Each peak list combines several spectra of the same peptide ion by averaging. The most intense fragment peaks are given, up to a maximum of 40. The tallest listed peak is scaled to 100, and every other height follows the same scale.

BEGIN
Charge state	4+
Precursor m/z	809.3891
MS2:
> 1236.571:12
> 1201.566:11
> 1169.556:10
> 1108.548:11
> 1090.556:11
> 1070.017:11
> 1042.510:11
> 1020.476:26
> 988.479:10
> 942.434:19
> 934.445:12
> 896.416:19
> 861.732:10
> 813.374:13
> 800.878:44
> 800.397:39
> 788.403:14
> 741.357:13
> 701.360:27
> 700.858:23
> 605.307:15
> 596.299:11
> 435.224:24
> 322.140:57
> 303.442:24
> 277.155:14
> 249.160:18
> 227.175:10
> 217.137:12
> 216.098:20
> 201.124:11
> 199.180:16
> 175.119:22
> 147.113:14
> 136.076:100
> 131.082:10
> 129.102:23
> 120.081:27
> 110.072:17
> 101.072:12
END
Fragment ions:
136.076 → immonium Y
322.140 → b3
120.081 → immonium F
1020.476 → y16(2+)
435.224 → b4
175.119 → y1
216.098 → int(SQ)
896.416 → y22(3+)
249.160 → int(YL-CO)
110.072 → immonium H
199.180 → int(LI-CO)
277.155 → int(YL)
101.072 → immonium Q
1236.571 → y20(2+)
201.124 → int(IS)
1070.017 → y17(2+)
1169.556 → y9
988.479 → y16-CH4SO(2+)
131.082 → a2
227.175 → int(LI)
Best match: SAYLISQADFVGC(cam)HQLQFIDKYQM(ox)AER, probability 0.90
Formula: C143H216N38O44S2 | Theoretical neutral mass: 3233.5274 Da | Intensity explained: 56% | Backbone bonds with an ion: 8 of 26 | Protein's organism: Escherichia coli

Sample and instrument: Sample source (organism): Escherichia coli. The technique used to fragment the peptides was HCD.